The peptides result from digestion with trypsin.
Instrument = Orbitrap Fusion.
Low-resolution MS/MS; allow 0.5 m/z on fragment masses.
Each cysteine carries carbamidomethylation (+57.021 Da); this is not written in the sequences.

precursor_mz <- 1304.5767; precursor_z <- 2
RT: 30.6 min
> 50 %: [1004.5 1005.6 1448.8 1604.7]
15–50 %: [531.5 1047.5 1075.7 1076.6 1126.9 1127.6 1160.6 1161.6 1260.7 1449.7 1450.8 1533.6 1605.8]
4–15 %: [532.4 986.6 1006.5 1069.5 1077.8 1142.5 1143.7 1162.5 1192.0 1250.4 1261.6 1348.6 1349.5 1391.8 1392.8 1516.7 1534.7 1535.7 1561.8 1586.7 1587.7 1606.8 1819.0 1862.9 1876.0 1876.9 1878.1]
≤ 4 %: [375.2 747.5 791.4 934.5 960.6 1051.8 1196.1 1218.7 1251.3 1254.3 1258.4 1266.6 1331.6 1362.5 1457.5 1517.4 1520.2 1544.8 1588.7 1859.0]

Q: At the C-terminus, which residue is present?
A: R, that is, arginine.

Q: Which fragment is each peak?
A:
- y(3) +SLR, 375.2
- y(5) +GV, 531.5
- y(7) +TD, 747.5
- y(9) +PC, 1004.5
- y(10) +A, 1075.7
- y(12) +GQ, 1260.7
- y(13) +M, 1391.8
- y(14) +G, 1448.8
- y(15) +I, 1561.8
- y(17) +PC, 1819.0
- y(18) +G, 1876.0
- y(21)^2 +CGC, 1126.9
- b(9), 1047.5
- b(10) +I, 1160.6
- b(12) +GM, 1348.6
- b(14) +GQ, 1533.6
- b(15) +A, 1604.7
- y(9)-H2O, 986.6
- y(15)-NH3, 1544.8
- y(18)-NH3, 1859.0
- b(10)-H2O, 1142.5
- b(12)-NH3, 1331.6
- b(14)-NH3, 1516.7
- b(15)-H2O, 1586.7
- b(15)-NH3, 1587.7
- y(5) M+1, 532.4
- y(9) M+1, 1005.6
- y(10) M+1, 1076.6
- b(10) M+1, 1161.6
- y(12) M+1, 1261.6
- b(12) M+1, 1349.5
- y(13) M+1, 1392.8
- y(14) M+1, 1449.7
- b(14) M+1, 1534.7
- b(15)-NH3 M+1, 1588.7
- b(15) M+1, 1605.8
- y(18) M+1, 1876.9

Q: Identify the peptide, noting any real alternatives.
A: ILECGCGPCIGMGQAPCTDGVSLR (confidence 99%)

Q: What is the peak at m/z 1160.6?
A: For m/z 1160.6, the assignment is b(10): the first 10 residues (ILECGCGPCI), charge 1+.

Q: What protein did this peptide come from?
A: Aconitate hydratase (PTZ04_21060, A0ABT5UUX0), residues 352 to 375; it is shared, with other genes numbering 2.

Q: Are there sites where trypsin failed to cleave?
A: No site was missed.